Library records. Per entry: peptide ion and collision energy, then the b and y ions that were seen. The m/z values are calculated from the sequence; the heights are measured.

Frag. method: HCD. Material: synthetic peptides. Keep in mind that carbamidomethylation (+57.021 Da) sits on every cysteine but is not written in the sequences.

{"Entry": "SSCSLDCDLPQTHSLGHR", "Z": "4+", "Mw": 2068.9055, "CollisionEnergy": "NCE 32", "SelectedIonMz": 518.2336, "masses": [175.071, 175.119, 344.849, 353.691, 369.199, 404.215, 422.134, 468.244, 512.572, 516.770, 535.218, 569.315, 573.312, 630.826, 650.245, 706.374, 807.422, 925.303, 935.481, 1032.533], "heights": [3, 13, 10, 2, 7, 6, 3, 9, 2, 100, 5, 14, 9, 7, 2, 12, 21, 8, 2, 8], "ann": ["b2", "y1", "y9(3+)", "y6(2+)", "y3", "y7(2+)", "b4", "y8(2+)", "y13(3+)", "y9(2+)", "b5", "y5", "y10(2+)", "y11(2+)", "b6", "y6", "y7", "b8", "y8", "y9"]}

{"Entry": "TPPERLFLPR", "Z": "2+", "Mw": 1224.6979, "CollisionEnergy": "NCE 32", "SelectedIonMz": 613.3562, "masses": [175.119, 199.108, 272.172, 385.256, 401.258, 421.232, 514.306, 532.324, 562.832, 581.304, 645.408, 694.388, 841.457, 954.541, 1027.605, 1051.594], "heights": [73, 41, 54, 8, 54, 7, 42, 17, 100, 19, 29, 17, 24, 49, 20, 24], "ann": ["y1", "b2", "y2", "y3", "y6(2+)", "b7(2+)", "y8(2+)", "y4", "y9(2+)", "b5", "y5", "b6", "b7", "b8", "y8", "b9"]}

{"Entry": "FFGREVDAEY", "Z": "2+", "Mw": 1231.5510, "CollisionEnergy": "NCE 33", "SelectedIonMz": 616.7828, "masses": [182.081, 295.144, 311.124, 352.166, 426.206, 461.725, 508.267, 637.309, 736.378, 851.405, 881.400, 922.442, 938.421, 1051.484, 1085.490], "heights": [83, 5, 2, 1, 7, 2, 6, 9, 11, 100, 1, 57, 28, 58, 8], "ann": ["y1", "b2", "y2", "b3", "b7(2+)", "b8(2+)", "b4", "b5", "b6", "b7", "y7", "b8", "y8", "b9", "y9"]}

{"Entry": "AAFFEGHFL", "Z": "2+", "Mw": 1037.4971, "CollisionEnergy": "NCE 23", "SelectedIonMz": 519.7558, "masses": [132.102, 143.081, 279.170, 290.150, 375.184, 416.229, 437.218, 448.719, 473.251, 484.237, 566.261, 602.293, 749.362, 896.430, 967.467], "heights": [12, 26, 4, 32, 5, 4, 5, 100, 21, 6, 3, 61, 94, 69, 6], "ann": ["y1", "b2", "y2", "b3", "y6(2+)", "y3", "b4", "y7(2+)", "y4", "y8(2+)", "b5", "y5", "y6", "y7", "y8"]}

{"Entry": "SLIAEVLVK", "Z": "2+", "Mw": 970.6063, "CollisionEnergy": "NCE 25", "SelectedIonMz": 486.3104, "masses": [147.113, 201.123, 246.181, 314.207, 359.265, 385.245, 386.252, 442.794, 458.334, 587.376, 658.413, 771.497], "heights": [3, 53, 3, 10, 3, 2, 24, 2, 4, 15, 72, 100], "ann": ["y1", "b2", "y2", "b3", "y3", "b4", "y7(2+)", "y8(2+)", "y4", "y5", "y6", "y7"]}

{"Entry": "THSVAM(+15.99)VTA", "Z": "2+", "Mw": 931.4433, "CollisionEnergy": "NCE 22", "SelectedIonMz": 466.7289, "masses": [191.103, 239.114, 290.171, 322.147, 371.681, 422.205, 425.214, 496.251, 643.287, 742.355, 843.403], "heights": [37, 6, 3, 15, 20, 100, 2, 4, 28, 54, 3], "ann": ["y2", "b2", "y3", "b6(2+)", "b7(2+)", "b8(2+)", "b4", "b5", "b6", "b7", "b8"]}

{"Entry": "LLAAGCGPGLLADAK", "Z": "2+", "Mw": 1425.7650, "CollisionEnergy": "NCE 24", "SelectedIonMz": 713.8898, "masses": [147.113, 218.150, 227.175, 298.213, 333.177, 369.250, 404.214, 426.271, 501.258, 517.298, 529.769, 565.287, 586.302, 600.806, 630.382, 643.323, 657.348, 687.404, 784.456, 797.397, 841.478, 910.482, 1001.508, 1023.566, 1058.530, 1094.603, 1129.567, 1200.604, 1209.630, 1280.667, 1313.688], "heights": [8, 22, 74, 68, 19, 25, 25, 11, 8, 24, 13, 23, 17, 91, 3, 10, 23, 3, 38, 6, 68, 11, 35, 8, 100, 5, 54, 65, 8, 3, 1], "ann": ["y1", "y2", "b2", "b3", "y3", "b4", "y4", "b5", "y10(2+)", "y5", "y11(2+)", "y12(2+)", "b6", "y13(2+)", "y6", "b7", "y14(2+)", "y7", "y8", "b9", "y9", "b10", "y10", "b11", "y11", "b12", "y12", "y13", "b13", "b14", "y14"]}